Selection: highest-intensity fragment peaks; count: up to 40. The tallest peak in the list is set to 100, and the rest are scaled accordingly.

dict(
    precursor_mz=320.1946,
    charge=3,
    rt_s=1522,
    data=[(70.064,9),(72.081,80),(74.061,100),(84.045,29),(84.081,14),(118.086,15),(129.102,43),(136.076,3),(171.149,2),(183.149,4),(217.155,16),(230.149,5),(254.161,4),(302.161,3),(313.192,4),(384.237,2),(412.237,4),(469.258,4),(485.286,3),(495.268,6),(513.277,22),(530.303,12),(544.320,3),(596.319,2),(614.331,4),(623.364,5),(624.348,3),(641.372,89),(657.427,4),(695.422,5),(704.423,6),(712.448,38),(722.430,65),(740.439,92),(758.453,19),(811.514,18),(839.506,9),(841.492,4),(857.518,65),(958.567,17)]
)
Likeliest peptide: TPRGTTKVV - 0.99
PTMs: none; Formula: C41H75N13O13; Mass error: +1.3 ppm; Matched intensity: 57%; Bonds covered: 7 of 8; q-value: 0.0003; Protein match: Zinc finger MYM-type protein 3 (ZMYM3, Q14202); Neutral mass: 957.562 Da; Residues whose order the peaks leave open: R3-G4
Assigned peaks: 118.086: y1 +V, 217.155: y2 +V, 254.161: y7+++, 857.518: y8 +P, 412.237: b4, 513.277: b5 +T, 614.331: b6 +T, 841.492: b8 +KV, 839.506: y8-H2O, 495.268: b5-H2O, 596.319: b6-H2O, 74.061: a1, 384.237: a4, 485.286: a5, 958.567: parent, 230.149: internal-TK, 641.372: internal-PRGTTK, 70.064: imm P, 72.081: imm V, 84.081: imm K-NH3

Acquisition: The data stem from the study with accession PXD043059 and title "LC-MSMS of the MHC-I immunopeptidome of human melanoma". The origin of the sample is Homo sapiens. Sample conditions: extract: MHC class I immunoprecipitated peptides. No protease was added before measurement. Acquisition instrument: orbitrap.